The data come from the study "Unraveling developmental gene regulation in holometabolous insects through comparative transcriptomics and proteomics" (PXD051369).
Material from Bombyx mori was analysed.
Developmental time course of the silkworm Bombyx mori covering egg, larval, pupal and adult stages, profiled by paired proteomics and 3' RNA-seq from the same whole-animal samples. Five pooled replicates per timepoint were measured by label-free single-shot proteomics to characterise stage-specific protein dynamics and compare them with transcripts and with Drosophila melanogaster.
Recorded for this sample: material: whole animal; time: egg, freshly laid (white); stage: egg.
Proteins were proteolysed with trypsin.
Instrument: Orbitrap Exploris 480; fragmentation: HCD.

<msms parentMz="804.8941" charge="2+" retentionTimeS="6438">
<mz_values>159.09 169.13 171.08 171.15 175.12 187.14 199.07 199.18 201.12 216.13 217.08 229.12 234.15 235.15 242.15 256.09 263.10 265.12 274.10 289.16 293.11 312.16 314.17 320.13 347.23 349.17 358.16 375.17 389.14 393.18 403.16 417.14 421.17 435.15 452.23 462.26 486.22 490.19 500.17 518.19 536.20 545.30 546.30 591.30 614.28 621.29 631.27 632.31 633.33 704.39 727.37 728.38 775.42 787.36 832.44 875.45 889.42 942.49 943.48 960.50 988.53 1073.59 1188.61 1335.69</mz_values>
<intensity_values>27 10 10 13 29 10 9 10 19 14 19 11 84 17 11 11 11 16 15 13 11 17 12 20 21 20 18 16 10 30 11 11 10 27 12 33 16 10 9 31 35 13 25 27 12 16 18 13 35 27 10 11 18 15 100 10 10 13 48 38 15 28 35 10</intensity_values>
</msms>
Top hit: TN[Deamidated]GFDLQGALEDISK
Posterior probability: 98%
Other possibilities: nothing close
Formula: C69H109N17O27
Monoisotopic mass: 1607.7679 Da
Precursor error: +3.6 ppm
Matched intensity: 63%
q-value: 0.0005
Protein match: Aspartate aminotransferase (732869, Q1HQC7)
Location: 187-201
Ion assignments:
y8 832.44
y2 234.15
y9-NH3 943.48
y9 960.50
b5 536.20
y11 1188.61
y4 462.26
b5-H2O 518.19
a4 393.18
y10 1073.59
internal N[Deamidated]GFD 435.15
y5 591.30
y6 704.39
y3 347.23
internal N[Deamidated]GF 320.13
internal IS 201.12
b2 217.08
y7 775.42
b6-H2O 631.27
internal LED 358.16
b3 274.10
y2-H2O 216.13
y9-H2O 942.49
internal ALE 314.17
b4-H2O 403.16
internal LQ 242.15
internal DL 229.12
b3-H2O 256.09
internal FD 263.10
b4 421.17
y12 1335.69
b2-H2O 199.07